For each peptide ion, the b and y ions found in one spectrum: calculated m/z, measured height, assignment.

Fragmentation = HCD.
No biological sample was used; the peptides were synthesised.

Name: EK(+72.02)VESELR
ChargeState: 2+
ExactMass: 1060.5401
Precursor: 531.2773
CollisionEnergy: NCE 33
masses: [175.119, 288.203, 330.166, 417.246, 429.234, 444.221, 504.278, 558.277, 633.320, 645.309, 732.389, 887.436]
heights: [100, 1, 5, 44, 1, 1, 1, 6, 81, 14, 2, 3]
assignment: ["y(1)", "y(2)", "b(2)", "y(3)", "b(3)", "b(7)++", "y(4)", "b(4)", "y(5)", "b(5)", "y(6)", "b(7)"]

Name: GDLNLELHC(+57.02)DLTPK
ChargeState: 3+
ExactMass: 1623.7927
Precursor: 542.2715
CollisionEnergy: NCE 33
masses: [147.113, 173.056, 244.166, 286.140, 345.213, 435.711, 458.297, 492.253, 556.774, 573.324, 613.316, 670.337, 726.879, 733.355, 870.414, 983.498, 1112.541]
heights: [23, 17, 100, 8, 10, 31, 6, 18, 17, 5, 27, 27, 6, 30, 32, 20, 14]
assignment: ["y(1)", "b(2)", "y(2)", "b(3)", "y(3)", "y(7)++", "y(4)", "y(8)++", "y(9)++", "y(5)", "y(10)++", "y(11)++", "y(12)++", "y(6)", "y(7)", "y(8)", "y(9)"]

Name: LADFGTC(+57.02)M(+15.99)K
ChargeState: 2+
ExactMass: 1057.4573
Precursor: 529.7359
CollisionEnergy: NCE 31
masses: [147.113, 185.128, 294.148, 300.155, 447.224, 504.245, 612.248]
heights: [42, 100, 18, 76, 4, 5, 15]
assignment: ["y(1)", "b(2)", "y(2)", "b(3)", "b(4)", "b(5)", "y(5)"]